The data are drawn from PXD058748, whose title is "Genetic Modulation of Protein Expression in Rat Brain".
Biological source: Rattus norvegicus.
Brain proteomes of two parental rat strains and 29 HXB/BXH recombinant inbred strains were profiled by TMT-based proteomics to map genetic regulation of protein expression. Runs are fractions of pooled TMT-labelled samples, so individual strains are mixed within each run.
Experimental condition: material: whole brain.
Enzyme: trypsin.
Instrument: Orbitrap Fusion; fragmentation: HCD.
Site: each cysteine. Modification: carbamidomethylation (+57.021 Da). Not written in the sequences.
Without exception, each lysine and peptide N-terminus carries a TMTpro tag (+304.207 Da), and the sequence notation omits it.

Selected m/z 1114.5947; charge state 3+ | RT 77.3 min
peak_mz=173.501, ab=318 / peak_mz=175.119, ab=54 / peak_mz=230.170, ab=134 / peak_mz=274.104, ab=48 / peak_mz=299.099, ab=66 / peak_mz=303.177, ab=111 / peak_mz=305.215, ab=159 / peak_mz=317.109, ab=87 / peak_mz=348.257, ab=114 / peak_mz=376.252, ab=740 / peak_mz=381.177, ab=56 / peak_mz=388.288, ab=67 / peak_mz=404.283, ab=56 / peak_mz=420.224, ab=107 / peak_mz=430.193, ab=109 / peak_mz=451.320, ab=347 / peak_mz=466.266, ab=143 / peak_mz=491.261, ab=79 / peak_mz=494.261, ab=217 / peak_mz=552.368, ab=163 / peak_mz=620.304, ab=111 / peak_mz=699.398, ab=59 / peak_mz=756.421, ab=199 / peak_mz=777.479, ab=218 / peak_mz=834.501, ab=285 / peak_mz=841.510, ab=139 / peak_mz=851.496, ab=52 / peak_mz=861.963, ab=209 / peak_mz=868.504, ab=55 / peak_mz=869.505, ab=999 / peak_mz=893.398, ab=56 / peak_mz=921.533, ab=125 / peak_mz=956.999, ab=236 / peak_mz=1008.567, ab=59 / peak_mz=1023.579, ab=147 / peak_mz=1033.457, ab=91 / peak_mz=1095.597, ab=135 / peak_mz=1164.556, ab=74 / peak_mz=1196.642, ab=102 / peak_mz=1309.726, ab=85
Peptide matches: {"APPEGLPGPPAAESGESALLTSSSGPQTK": "99%"}
Modified residues: only the fixed ones | Calculated mass: 3340.7648 Da | Stretches of unproven order: P2-E4, P7-G8, P9-L19, P26-Q27
Peak assignments:
451.320,y(1)
552.368,y(2)
777.479,y(4)
834.501,y(5)
921.533,y(6)
1008.567,y(7)
1095.597,y(8)
1196.642,y(9)
1309.726,y(10)
376.252,b(1)
699.398,b(4)
756.421,b(5)
869.505,b(6)
1023.579,b(8)
851.496,b(6)-H2O
348.257,a(1)
841.510,a(6)
274.104,int ESG
381.177,int PPEG
420.224,int PGPPA
491.261,int PGPPAA
494.261,int PPEGL
305.215,cleaved tag